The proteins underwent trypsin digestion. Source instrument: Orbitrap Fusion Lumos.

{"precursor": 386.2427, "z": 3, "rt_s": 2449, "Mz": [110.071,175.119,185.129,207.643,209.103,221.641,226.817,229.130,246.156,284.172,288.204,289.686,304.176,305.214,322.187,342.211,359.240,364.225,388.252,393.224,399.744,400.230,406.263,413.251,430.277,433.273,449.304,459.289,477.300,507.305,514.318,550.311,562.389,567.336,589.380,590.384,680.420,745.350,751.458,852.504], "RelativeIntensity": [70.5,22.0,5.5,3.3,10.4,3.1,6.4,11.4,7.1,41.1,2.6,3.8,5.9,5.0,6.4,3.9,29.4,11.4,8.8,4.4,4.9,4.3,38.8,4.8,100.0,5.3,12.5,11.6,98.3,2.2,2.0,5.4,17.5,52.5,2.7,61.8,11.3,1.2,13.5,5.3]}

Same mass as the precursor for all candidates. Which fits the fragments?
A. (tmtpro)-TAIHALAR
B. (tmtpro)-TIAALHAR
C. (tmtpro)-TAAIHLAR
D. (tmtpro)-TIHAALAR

A, i.e. (tmtpro)-TAIHALAR.

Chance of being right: 99%
Peaks accounted for: y4 = 430.277 | b2 = 477.300 | immonium H = 110.071 | b3 = 590.384 | y5 = 567.336 | y5(2+) = 284.172 | b1 = 406.263 | y3 = 359.240 | y1 = 175.119 | a3 = 562.389 | y7 = 751.458 | a2 = 449.304 | b2-H2O = 459.289 | b4(2+) = 364.225 | y2-NH3 = 229.130 | y6 = 680.420 | internal HA = 209.103 | y2 = 246.156 | internal AIH = 322.187 | internal AI = 185.129 | y5-NH3 = 550.311 | cleaved tag = 305.214 | b5(2+) = 399.744 | y4-NH3 = 413.251 | internal AIHA = 393.224 | y3-NH3 = 342.211